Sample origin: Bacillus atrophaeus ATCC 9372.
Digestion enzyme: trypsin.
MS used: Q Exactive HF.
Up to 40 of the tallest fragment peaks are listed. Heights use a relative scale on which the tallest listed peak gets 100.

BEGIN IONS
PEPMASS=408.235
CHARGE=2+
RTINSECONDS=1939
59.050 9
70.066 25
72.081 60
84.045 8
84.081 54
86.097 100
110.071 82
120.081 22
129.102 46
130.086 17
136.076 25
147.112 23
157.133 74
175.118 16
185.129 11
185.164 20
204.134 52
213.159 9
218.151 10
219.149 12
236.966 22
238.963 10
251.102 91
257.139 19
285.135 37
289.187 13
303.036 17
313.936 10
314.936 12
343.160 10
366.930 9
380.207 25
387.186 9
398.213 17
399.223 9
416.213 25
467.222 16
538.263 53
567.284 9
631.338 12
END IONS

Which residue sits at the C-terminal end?
Lysine, written K.

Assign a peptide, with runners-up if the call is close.
AINDIAAK
Confidence: probable

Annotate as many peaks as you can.
84.081: imm. K-NH3, 86.097: imm. L/I, 129.102: y1-H2O+, 130.086: y1-NH3+, 147.112: y1+, 157.133: a2+, 185.129: b2+, 218.151: y2+, 289.187: y3+, 343.160: int IND, 399.223: precursor-H2O++, 631.338: y6+

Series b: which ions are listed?
b2.

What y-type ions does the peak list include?
y1, y2, y3 and y6.

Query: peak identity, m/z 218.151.
m/z 218.151 is identified as y2+, representing the last 2 residues (AK), charge 1+.